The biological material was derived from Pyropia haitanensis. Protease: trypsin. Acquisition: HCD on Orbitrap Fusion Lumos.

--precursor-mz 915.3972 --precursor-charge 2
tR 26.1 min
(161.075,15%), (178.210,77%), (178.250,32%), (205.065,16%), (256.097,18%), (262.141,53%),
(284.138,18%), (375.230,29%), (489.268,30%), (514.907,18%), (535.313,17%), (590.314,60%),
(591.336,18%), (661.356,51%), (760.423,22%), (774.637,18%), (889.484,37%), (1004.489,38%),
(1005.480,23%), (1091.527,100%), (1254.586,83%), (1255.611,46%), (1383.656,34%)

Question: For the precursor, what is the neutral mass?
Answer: It is 1828.780 Da, since (m/z − 1.00728) × 2 gives that value.

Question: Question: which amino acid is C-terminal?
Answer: Lysine, written K.

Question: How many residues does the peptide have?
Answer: Residue count: 18.

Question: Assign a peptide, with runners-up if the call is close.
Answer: GMGGGSEYSDEVATNIDK
How sure: 0.99

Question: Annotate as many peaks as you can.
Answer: 161.075 [a2]; 262.141 [y2]; 375.230 [y3]; 489.268 [y4]; 590.314 [y5]; 661.356 [y6]; 760.423 [y7]; 1004.489 [y9]; 1091.527 [y10]; 1254.586 [y11]

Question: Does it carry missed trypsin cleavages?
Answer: Missed cleavages: none.

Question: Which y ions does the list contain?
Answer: y2, y3, y4, y5, y6, y7, y9, y10 and y11.

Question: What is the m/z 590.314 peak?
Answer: m/z 590.314 is identified as y5, representing the last 5 residues (TNIDK), charge 1+.